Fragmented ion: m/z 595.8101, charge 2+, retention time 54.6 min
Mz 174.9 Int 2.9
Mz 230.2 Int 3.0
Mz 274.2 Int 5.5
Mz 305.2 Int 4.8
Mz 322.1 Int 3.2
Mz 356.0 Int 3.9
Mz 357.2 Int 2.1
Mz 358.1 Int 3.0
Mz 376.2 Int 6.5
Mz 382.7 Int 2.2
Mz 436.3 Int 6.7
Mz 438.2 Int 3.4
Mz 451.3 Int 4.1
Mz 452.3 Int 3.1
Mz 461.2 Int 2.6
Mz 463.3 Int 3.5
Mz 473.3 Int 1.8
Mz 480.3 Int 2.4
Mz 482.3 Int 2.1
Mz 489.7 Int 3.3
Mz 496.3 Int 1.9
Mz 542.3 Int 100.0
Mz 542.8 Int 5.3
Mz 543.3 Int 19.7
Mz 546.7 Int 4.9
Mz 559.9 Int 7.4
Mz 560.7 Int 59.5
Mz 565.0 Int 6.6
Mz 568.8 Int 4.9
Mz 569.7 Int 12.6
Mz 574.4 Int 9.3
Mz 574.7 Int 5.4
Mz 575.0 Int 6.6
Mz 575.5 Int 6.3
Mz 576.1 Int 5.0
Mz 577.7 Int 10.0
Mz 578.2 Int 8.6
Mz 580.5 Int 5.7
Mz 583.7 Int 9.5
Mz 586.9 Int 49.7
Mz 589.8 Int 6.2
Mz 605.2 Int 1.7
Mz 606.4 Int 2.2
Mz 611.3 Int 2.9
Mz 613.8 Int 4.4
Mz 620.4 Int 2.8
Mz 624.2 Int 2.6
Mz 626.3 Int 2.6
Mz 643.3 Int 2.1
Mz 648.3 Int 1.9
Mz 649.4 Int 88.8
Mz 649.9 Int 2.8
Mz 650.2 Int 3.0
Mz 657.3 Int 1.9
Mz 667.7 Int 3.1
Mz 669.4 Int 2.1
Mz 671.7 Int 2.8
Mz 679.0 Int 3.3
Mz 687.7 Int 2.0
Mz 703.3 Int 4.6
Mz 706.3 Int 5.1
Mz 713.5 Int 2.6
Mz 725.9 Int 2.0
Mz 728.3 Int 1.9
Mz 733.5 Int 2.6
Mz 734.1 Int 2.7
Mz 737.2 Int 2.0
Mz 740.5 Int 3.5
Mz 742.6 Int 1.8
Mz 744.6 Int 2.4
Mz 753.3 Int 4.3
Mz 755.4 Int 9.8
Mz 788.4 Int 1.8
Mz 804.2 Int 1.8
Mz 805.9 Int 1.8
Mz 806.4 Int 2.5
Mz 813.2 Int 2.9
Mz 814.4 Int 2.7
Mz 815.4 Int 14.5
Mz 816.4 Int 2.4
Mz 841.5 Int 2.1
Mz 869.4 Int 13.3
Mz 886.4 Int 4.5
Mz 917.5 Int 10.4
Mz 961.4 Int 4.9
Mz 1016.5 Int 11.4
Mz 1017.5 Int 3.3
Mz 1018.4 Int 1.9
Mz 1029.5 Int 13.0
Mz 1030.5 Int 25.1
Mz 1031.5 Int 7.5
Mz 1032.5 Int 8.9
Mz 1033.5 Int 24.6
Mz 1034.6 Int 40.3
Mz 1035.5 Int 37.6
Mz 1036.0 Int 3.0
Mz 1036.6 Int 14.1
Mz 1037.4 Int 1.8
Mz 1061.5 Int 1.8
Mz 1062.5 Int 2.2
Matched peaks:
y(2): 322.1
y(4): 542.3
y(7): 815.4
b(1): 376.2
b(2): 463.3
b(4): 649.4
b(5): 706.3
b(6): 869.4
b(7): 1016.5
p-H2O 2+: 586.9
y(7) isotope: 816.4
b(7) isotope: 1017.5
ID: [TMTpro]-ASADGYFR, near certain
Modifications: a TMTpro tag on the N-terminus
Chemical formula: C47[13C]7H80N12[15N]2O16
Theoretical neutral mass: 1189.6052 Da
Residues the ladder does not order: A3-D4

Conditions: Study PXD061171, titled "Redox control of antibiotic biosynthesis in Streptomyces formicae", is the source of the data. Taxon: Streptomyces formicae. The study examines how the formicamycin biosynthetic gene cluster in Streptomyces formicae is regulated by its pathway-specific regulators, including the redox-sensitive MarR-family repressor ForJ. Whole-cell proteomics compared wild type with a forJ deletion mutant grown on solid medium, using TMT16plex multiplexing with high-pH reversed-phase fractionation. Recorded for this sample: material: whole-cell biomass; medium: SFM agar; time: 5 days growth. The enzyme used for digestion was trypsin. Note that the data were acquired on Orbitrap Eclipse with CID fragmentation. MS2 resolution: low (0.5 m/z tolerance).